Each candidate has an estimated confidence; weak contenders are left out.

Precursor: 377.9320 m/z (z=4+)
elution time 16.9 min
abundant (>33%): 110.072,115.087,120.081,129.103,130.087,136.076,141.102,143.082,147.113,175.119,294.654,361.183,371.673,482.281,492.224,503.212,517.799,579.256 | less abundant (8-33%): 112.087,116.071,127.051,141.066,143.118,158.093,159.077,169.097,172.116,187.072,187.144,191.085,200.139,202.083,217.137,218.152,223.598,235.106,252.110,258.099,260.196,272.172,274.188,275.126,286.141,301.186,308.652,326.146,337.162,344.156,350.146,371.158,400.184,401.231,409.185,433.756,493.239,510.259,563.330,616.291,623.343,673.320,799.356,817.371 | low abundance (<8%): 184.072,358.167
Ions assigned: Imm-H (110.072), Imm-R-NH3 (112.087), y1-NH3 (158.093), internal-GE-CO (159.077), y1 (175.119), internal-GSG-H2O (184.072), internal-GE (187.072), internal-GSG (202.083), b4^2 (223.598), b5^2 (252.110), b2 (275.126), b6^2 (308.652), b7^2 (337.162), y3-NH3 (344.156), y3 (361.183), b3-H2O (371.158), b8-H2O^2 (371.673), b9-H2O^2 (400.184), b9^2 (409.185), y4 (492.224), b5 (503.212), y5 (579.256), b6 (616.291), b7 (673.320), b9-H2O (799.356), b9 (817.371)
Proposed peptides:
* HHNGGIGSGISMGER (prob. 0.99)
Formula: C60H97N23O21S; Mass error: +2.6 ppm; Matched intensity: 45%; Backbone bonds with an ion: 10 of 14; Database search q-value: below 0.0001; Neutral mass: 1507.699 Da

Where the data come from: Digestion was done with trypsin. Fragmented using HCD.